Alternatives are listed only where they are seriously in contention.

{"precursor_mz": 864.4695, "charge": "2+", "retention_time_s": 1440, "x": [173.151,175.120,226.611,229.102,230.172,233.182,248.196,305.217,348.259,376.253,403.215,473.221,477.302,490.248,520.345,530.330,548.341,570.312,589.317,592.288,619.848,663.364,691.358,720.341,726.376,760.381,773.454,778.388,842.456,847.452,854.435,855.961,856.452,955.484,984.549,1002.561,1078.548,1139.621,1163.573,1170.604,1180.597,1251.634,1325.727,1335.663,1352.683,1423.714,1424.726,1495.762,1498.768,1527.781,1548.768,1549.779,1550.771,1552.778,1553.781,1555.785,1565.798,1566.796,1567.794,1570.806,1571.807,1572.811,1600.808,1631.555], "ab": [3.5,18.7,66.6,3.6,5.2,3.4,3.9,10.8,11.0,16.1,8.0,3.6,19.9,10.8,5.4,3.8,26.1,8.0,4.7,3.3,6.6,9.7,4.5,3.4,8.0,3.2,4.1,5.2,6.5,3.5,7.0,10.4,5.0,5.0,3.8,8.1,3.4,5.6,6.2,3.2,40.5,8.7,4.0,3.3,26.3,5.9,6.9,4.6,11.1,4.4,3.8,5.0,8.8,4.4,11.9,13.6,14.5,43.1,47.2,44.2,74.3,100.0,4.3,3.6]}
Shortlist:
1. [+304.2071]-ATAPQTQHVSPMR, very high, 99%
Modifications: a TMTpro tag on the N-terminus; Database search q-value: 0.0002; Source protein: Elongation factor 1-delta (Eef1d, P57776); Neutral mass: 1726.924 Da; Stretches of unproven order: P4-Q5, P11-M12
Peak assignments: 1180.60 y(10); 1352.68 y(12); 548.34 b(3); 477.30 b(2); 175.12 y(1); 376.25 b(1); 348.26 a(1); 490.25 y(4); 305.22 intact tag; 855.96 prec-NH3(2+); 663.36 b(10)(2+); 1251.63 y(11); 1002.56 b(7); 726.38 y(6); 403.22 y(3); 570.31 b(8)(2+); 854.44 y(7); 619.85 b(9)(2+); 1163.57 y(10)-NH3; 1139.62 b(8); 520.35 a(3); 955.48 y(8); 589.32 y(5); 691.36 PQTQHV internal; 773.45 b(5); 1325.73 b(10); 530.33 b(3)-H2O; 984.55 b(7)-H2O; 473.22 y(4)-NH3; 1335.66 y(12)-NH3; 592.29 PQTQH internal

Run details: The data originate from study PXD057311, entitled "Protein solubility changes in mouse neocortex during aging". The sample was prepared from Mus musculus. The sample: run type: fraction series; material: neocortex; fraction: basic pH fraction 54. Protein cleavage by trypsin. Precursors were fragmented using HCD; instrument: Orbitrap Exploris 480.